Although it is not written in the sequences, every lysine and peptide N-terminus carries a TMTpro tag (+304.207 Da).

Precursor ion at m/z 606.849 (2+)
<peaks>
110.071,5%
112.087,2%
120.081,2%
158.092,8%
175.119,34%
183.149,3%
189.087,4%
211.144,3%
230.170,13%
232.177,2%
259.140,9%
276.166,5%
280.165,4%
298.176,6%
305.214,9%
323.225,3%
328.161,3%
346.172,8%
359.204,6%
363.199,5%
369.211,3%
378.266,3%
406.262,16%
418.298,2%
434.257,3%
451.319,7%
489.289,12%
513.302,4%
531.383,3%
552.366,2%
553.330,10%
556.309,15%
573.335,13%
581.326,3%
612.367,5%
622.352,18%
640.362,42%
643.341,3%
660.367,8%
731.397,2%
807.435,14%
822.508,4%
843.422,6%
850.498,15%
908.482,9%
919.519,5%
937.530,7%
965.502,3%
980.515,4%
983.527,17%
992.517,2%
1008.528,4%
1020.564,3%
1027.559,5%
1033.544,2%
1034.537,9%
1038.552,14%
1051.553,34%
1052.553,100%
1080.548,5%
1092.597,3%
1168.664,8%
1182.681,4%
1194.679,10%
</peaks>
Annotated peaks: 112.087 [immonium R-NH3] | 120.081 [immonium F] | 158.092 [y1-NH3+] | 175.119 [y1+] | 183.149 [internal PL-CO] | 189.087 [internal ST] | 211.144 [internal PL] | 259.140 [y2-NH3+] | 276.166 [y2+] | 280.165 [internal SPL-H2O] | 298.176 [internal SPL] | 305.214 [intact tag] | 346.172 [y3-NH3+] | 363.199 [y3+] | 378.266 [a1+] | 406.262 [b1+] | 553.330 [b2+] | 556.309 [y5-NH3+] | 573.335 [y5+] | 612.367 [a3+] | 622.352 [b3-H2O+] | 640.362 [b3+] | 643.341 [y6-NH3+] | 660.367 [y6+] | 807.435 [y7+] | 822.508 [a5+] | 850.498 [b5+] | 919.519 [b6-H2O+] | 937.530 [b6+] | 1020.564 [b7-H2O+]
Shortlist:
#1 TFSPLSTR - 99%
PTMs: only the fixed ones | Chemical formula: C48[13C]7H90N12[15N]2O16 | Share of listed intensity explained: 47% | Backbone bonds with an ion: 6 of 7 | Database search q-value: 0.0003 | From protein: Neuropilin-1 (Nrp1, P97333) | Residues: 553-560 | Species: Mus musculus | Precursor neutral mass: 1211.683 Da

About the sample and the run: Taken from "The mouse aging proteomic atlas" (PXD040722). The origin of the sample is Mus musculus. Sample details: strain: C57BL/6J; genotype: wild type; mixed in run: ages 6, 15, 24 and 30 months. The protease here was trypsin. Instrument of acquisition: Orbitrap Fusion Lumos.